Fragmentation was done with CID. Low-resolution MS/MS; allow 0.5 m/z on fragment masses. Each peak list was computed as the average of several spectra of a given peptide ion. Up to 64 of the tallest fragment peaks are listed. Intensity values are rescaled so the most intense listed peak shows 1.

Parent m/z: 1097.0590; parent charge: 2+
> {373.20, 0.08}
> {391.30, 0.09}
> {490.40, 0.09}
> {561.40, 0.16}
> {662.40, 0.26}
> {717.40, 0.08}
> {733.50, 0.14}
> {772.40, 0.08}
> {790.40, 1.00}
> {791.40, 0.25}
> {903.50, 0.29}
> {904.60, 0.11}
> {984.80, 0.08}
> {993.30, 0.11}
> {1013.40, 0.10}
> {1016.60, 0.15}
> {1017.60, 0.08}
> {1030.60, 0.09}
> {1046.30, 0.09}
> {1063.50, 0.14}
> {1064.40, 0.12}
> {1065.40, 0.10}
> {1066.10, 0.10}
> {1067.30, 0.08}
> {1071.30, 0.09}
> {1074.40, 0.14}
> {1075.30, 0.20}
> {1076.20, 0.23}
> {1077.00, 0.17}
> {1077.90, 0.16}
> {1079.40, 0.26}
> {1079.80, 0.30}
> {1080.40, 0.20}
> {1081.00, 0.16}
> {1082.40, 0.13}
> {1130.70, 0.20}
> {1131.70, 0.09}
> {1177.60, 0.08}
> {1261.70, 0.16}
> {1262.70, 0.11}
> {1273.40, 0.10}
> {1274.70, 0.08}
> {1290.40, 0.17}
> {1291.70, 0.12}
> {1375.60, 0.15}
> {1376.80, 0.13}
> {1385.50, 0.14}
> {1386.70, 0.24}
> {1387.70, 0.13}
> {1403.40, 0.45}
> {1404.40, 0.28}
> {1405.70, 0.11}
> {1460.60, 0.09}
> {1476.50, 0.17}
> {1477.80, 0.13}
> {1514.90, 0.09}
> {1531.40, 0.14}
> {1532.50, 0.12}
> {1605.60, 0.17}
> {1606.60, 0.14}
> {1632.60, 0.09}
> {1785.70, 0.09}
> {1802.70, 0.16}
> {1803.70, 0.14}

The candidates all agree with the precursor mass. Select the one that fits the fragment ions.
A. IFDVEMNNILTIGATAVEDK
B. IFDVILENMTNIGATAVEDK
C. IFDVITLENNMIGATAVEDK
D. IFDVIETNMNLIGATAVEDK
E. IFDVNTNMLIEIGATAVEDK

D.

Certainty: 99%
Ion assignments:
373.20	y3-H2O
391.30	y3
490.40	y4
561.40	y5
662.40	y6
717.40	b6
733.50	y7
772.40	y8-H2O
790.40	y8
791.40	y8 M+1
903.50	y9
904.60	y9 M+1
1016.60	y10
1017.60	y10 M+1
1046.30	b9-NH3
1063.50	b9
1064.40	b9 M+1
1130.70	y11
1131.70	y11 M+1
1177.60	b10
1261.70	y12
1262.70	y12 M+1
1375.60	y13
1386.70	b12-NH3
1387.70	b12-NH3 M+1
1403.40	b12
1404.40	b12 M+1
1460.60	b13
1476.50	y14
1514.90	b14-NH3
1605.60	y15
1606.60	y15 M+1